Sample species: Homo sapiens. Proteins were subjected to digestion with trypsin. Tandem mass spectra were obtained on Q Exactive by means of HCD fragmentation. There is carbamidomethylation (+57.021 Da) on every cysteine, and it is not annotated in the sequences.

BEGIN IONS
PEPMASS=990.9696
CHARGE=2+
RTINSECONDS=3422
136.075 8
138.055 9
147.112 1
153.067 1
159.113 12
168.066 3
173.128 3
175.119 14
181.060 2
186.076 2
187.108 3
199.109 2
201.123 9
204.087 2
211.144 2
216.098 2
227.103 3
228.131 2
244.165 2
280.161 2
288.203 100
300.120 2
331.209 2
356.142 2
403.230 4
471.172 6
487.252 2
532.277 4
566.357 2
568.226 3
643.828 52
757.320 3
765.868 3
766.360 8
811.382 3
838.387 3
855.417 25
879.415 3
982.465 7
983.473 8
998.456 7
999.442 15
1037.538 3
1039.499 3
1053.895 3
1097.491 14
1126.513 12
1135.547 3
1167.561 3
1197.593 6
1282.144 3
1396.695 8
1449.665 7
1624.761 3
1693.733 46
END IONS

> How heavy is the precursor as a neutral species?
1979.925 Da, i.e. (m/z − 1.00728) × 2.

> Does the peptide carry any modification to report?
Affirmative: cyclisation to pyroglutamate on the N-terminus.

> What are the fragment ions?
175.119 is y1; 199.109 is int PE-CO; 211.144 is int LP; 227.103 is int PE; 288.203 is y2; 356.142 is int PEE; 403.230 is y3; 471.172 is int PEED; 532.277 is y4; 568.226 is int PPEED; 643.828 is y10 2+; 765.868 is y12 2+; 838.387 is y7-NH3; 855.417 is y7; 982.465 is precursor-NH3 2+; 983.473 is y8; 998.456 is b8; 1126.513 is b9; 1449.665 is b12; 1693.733 is b14

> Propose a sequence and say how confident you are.
[Gln->pyro-Glu]-QLPEEDFRQPPEEDLR (prob. 0.99)

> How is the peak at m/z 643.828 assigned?
At m/z 643.828 the ion is y10 2+, which denotes the last 10 residues (FRQPPEEDLR), charge 2+.

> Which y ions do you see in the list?
y1, y2, y3, y4, y7, y8, y10 and y12.